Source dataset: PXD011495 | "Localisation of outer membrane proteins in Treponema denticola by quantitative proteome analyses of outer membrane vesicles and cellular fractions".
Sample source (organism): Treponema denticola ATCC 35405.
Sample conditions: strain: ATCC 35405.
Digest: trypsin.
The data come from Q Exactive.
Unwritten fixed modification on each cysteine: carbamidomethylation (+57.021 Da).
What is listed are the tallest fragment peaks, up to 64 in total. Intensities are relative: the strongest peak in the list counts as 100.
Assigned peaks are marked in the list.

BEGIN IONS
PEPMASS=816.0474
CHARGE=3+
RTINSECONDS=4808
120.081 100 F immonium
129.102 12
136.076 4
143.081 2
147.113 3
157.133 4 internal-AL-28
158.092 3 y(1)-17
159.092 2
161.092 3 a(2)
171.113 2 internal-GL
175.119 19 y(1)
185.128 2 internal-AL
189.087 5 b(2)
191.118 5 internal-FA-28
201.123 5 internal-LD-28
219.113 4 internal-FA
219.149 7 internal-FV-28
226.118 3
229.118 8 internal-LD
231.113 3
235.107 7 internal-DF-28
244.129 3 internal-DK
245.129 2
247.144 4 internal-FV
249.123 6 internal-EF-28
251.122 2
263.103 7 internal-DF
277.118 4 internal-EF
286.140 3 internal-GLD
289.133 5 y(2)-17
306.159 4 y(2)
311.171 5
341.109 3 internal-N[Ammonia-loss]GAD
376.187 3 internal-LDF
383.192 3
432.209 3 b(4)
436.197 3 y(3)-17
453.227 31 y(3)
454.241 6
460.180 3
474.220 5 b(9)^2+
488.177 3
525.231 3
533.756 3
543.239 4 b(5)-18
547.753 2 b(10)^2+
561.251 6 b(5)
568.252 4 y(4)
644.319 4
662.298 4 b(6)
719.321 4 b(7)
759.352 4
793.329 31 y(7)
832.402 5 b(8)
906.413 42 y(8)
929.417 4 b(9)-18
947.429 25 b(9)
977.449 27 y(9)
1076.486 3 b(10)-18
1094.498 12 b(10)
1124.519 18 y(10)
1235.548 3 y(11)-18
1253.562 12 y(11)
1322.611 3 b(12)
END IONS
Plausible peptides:
1. STDKETGLDFVEFALN[Ammonia-loss]GADFMR	more likely than not
Neutral mass: 2445.120 Da